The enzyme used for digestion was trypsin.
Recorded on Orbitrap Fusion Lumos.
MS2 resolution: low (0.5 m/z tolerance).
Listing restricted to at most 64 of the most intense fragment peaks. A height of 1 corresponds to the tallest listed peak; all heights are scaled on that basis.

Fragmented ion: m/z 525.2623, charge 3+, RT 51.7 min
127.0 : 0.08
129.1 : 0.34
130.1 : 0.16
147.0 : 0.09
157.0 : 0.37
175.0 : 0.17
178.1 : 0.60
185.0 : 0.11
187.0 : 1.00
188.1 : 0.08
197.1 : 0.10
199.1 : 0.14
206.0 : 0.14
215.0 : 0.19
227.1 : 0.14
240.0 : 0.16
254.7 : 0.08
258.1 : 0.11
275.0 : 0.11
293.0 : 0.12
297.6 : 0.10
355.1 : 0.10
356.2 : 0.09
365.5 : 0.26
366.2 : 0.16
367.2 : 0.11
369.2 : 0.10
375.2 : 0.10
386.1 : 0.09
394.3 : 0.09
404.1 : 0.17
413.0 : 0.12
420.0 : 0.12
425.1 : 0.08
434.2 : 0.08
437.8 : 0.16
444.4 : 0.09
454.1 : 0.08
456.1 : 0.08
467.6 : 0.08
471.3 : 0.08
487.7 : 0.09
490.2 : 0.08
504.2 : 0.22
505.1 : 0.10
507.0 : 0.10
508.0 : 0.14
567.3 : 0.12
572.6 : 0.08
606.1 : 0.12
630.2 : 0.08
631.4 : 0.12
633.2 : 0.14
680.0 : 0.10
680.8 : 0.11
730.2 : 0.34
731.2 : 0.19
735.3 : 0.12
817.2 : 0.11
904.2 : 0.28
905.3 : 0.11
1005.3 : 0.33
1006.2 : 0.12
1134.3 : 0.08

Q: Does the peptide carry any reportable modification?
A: The answer is no.

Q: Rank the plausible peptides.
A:
1) DVPEKTSSPEESIR, probability 99%

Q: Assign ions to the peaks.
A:
175.0  y_1+
375.2  y_3+
504.2  y_4+
633.2  y_5+
730.2  y_6+
817.2  y_7+
904.2  y_8+
1005.3  y_9+
567.3  y_10++
680.8  y_12++
454.1  y_12+++
215.0  b_2+
471.3  b_9++
157.0  y_1-H2O+
187.0  a_2+
731.2  y_6+ 13C
905.3  y_8+ 13C
1006.2  y_9+ 13C

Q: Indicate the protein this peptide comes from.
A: Talin-2 (TLN2, Q9Y4G6), residues 2165 to 2178.

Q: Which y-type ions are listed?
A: y1, y3, y4, y5, y6, y7, y8, y9, y10 and y12.